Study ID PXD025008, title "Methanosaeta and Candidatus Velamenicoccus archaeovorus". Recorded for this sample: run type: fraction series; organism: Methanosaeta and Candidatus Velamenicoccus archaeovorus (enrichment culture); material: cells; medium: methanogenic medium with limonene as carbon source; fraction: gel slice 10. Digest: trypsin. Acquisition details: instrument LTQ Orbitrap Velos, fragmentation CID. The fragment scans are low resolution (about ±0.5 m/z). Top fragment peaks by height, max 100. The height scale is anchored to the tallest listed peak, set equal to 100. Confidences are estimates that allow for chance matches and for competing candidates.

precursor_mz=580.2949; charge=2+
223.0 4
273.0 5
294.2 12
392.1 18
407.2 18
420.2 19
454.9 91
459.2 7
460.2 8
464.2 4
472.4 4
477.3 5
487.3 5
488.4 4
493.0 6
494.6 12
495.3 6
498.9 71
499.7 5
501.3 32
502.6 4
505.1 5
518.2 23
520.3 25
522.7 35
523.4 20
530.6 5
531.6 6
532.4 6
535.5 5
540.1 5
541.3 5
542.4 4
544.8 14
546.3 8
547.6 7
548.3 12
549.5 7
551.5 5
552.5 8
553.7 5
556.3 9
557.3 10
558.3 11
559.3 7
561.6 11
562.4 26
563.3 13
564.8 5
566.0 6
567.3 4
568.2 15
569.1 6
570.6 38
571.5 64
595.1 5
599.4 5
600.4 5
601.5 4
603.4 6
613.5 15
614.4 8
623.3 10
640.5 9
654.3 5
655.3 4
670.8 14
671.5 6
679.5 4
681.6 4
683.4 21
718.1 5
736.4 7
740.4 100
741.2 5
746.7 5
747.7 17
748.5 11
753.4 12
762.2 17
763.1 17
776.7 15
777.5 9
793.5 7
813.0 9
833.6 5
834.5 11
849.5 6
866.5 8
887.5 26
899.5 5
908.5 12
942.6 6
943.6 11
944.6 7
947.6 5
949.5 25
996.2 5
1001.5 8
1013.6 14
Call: ASNFGYIIM(+15.99)K
How sure: near certain
Competing matches: none in contention
Modified residues: oxidation on M9
Theoretical neutral mass: 1158.5743 Da
Peak identities: 294.2 = y(2), 392.1 = a(4), 407.2 = y(3), 420.2 = b(4), 459.2 = b(5)-H2O, 460.2 = b(5)-NH3, 477.3 = b(5), 501.3 = y(8)²⁺, 520.3 = y(4), 544.8 = y(9)²⁺, 571.5 = precursor-H2O²⁺, 623.3 = b(6)-NH3, 683.4 = y(5), 736.4 = b(7)-NH3, 740.4 = y(6), 741.2 = y(6)+i, 753.4 = b(7), 849.5 = b(8)-NH3, 866.5 = b(8), 887.5 = y(7), 1001.5 = y(8), 1013.6 = b(9)